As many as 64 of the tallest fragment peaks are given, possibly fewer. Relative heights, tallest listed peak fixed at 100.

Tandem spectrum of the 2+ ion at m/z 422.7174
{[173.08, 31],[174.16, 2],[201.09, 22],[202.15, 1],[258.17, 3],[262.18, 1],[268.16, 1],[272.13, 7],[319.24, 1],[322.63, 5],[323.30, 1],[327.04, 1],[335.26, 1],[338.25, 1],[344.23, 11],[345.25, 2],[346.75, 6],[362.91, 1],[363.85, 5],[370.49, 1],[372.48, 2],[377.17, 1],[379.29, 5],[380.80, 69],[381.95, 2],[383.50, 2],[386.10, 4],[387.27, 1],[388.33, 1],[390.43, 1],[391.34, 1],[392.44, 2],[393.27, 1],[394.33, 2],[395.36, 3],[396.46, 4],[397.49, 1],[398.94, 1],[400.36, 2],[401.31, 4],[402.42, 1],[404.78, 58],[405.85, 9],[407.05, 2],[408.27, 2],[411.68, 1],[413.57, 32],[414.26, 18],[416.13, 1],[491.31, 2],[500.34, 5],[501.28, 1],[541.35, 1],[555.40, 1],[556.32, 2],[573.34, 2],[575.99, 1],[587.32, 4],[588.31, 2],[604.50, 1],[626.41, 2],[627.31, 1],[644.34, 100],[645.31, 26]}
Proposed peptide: SLGSNNPR
Reliability: very strong, 99%
Also possible: none found
Modified residues: none
Molecular formula: C33H57N13O13
Precursor error: +0.4 ppm
Explained intensity: 50%
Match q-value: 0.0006
Species: Clostridioides difficile
Observed mass: 843.420 Da
Identified fragments:
- a(2), 173.08
- b(2), 201.09
- b(3), 258.17
- y(2), 272.13
- y(7)++, 379.29
- y(3), 386.10
- y(3) M+1, 387.27
- parent-H2O++, 413.57
- y(4), 500.34
- y(4) M+1, 501.28
- b(6), 573.34
- y(5), 587.32
- y(5) M+1, 588.31
- y(6)-H2O, 626.41
- y(6), 644.34
- y(6) M+1, 645.31

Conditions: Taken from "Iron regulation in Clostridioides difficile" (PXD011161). Sample: Clostridioides difficile 050-P50-2011. The study examines how Clostridioides difficile adapts to iron limitation and what role the ferric uptake regulator Fur plays, using transcriptomics, proteomics and metabolomics. Wild type and a fur mutant were grown in minimal medium with low (0.2 µM) or high (15 µM) iron and harvested in exponential phase. Cells lysed by sonication in urea/thiourea/CHAPS buffer, acetone precipitation, SDS-PAGE with lanes cut into 10 slices, in-gel trypsin digestion; nanoLC (self-packed C18, 80 min acetic acid/acetonitrile gradient) on an Orbitrap Elite. Proteolysis was carried out with trypsin. Instrument: LTQ Orbitrap Elite, CID. MS2 resolution: low (0.5 m/z tolerance).